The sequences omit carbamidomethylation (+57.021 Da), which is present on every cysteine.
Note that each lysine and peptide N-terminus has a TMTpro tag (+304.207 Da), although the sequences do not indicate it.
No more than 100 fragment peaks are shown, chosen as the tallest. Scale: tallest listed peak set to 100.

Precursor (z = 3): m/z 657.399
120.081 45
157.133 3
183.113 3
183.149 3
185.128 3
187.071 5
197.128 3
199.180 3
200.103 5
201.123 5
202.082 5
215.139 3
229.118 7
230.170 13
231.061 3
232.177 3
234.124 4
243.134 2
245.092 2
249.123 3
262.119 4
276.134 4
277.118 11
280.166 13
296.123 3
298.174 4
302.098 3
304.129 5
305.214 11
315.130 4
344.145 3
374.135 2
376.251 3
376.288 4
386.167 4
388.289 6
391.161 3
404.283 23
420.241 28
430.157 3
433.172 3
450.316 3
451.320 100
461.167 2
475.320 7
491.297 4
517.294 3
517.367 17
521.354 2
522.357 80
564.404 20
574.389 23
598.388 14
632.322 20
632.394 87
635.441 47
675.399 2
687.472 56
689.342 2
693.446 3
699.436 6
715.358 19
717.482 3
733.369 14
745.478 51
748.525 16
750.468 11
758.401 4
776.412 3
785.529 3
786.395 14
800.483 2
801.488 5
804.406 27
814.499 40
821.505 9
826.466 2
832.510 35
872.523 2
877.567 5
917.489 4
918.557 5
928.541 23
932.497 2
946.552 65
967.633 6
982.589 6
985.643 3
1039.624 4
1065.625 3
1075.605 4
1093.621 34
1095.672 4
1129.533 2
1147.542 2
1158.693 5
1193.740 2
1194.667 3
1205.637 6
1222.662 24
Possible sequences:
1. VLDLSNFEILAK [confident, 99%]
Modifications: only the fixed ones | Formula: C79[13C]14H154N16[15N]4O25 | Calculated mass: 1969.1745 Da | Explained intensity: 64% | Bond coverage: 11 of 11 | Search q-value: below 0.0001 | Organism: Mus musculus | Order not fixed by the main ion series: none
Annotated peaks: Imm-F = 120.081; int LA-CO = 157.133; int LS-H2O = 183.113; int LA = 185.128; int LS = 201.123; int SN = 202.082; int EI-CO = 215.139; int LD = 229.118; int NF-CO = 234.124; int EI = 243.134; int FE-CO = 249.123; int NF = 262.119; int FE = 277.118; intact tag = 305.214; a1 = 376.288; int NFE = 391.161; b1 = 404.283; y1 = 451.320; b2 = 517.367; y2 = 522.357; b3 = 632.394; y3 = 635.441; a4 = 717.482; b4 = 745.478; y4 = 748.525; b5-H2O = 814.499; b5 = 832.510; y5 = 877.567; a6 = 918.557; b6-H2O = 928.541; b6 = 946.552; a7 = 1065.625; b7-H2O = 1075.605; b7 = 1093.621; a8 = 1194.667; b8-NH3 = 1205.637; b8 = 1222.662
Further peaks fit a co-eluting peptide: AVVLPISLATTFK/3 at m/z 656.75, with b2 = 475.320; b3 = 574.389; y2 = 598.388; b4 = 687.472; y3 = 699.436; y4 = 800.483

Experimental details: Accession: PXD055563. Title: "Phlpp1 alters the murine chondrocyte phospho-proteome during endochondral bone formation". Sample: Mus musculus. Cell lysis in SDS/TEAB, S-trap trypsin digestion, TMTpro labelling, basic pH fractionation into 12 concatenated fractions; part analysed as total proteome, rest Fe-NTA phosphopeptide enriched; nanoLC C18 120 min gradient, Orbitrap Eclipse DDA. Conditions of this sample: material: chondrocytes; extract: total protein (unenriched); fraction: 05. For digestion, trypsin was used.